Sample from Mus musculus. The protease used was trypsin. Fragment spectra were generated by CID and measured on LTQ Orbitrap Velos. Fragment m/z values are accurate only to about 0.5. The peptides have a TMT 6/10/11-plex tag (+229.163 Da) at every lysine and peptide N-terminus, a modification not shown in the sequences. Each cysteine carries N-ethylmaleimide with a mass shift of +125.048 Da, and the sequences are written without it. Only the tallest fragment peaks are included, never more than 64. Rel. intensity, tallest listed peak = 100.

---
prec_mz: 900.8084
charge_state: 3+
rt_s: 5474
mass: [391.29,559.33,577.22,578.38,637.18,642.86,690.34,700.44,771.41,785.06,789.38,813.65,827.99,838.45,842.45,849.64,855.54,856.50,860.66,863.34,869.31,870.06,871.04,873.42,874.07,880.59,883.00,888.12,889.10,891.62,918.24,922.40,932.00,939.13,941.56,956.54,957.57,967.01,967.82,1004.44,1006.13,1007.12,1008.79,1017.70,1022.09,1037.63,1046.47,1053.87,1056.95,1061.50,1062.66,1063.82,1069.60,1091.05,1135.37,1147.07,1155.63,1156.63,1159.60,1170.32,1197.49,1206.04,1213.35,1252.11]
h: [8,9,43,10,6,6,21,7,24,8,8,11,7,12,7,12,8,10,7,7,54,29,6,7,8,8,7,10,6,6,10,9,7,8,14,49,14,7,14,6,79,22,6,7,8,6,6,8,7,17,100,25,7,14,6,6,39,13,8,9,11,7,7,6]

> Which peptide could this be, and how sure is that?
TLQQLQQQSQELQEVLGETDR (confidence 99%)

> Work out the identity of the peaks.
391.29: y3
577.22: y5
578.38: y5 13C
690.34: y6
700.44: b4
771.41: b11(2+) or y7-H2O
789.38: y7
813.65: b5
827.99: b12(2+)
880.59: y15(2+)
883.00: b13-H2O(2+)
918.24: y8
941.56: b6
956.54: b14(2+)
1006.13: b15(2+)
1046.47: y9
1062.66: b16(2+)
1069.60: b7
1091.05: b17(2+)
1155.63: b18(2+)
1159.60: y10
1197.49: b8 or b19-H2O(2+)
1206.04: b19(2+)

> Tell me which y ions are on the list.
y3, y5, y6, y7, y8, y9, y10 and y15.

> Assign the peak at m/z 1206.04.
Peak at m/z 1206.04, assigned b19(2+): the first 19 residues (TLQQLQQQSQELQEVLGET), charge 2+.

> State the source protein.
V-type proton ATPase subunit a (Tcirg1, Q91W06), residues 257 to 277.

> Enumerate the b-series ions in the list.
b4, b5, b6, b7, b12, b14, b15, b16, b17, b18 and b19.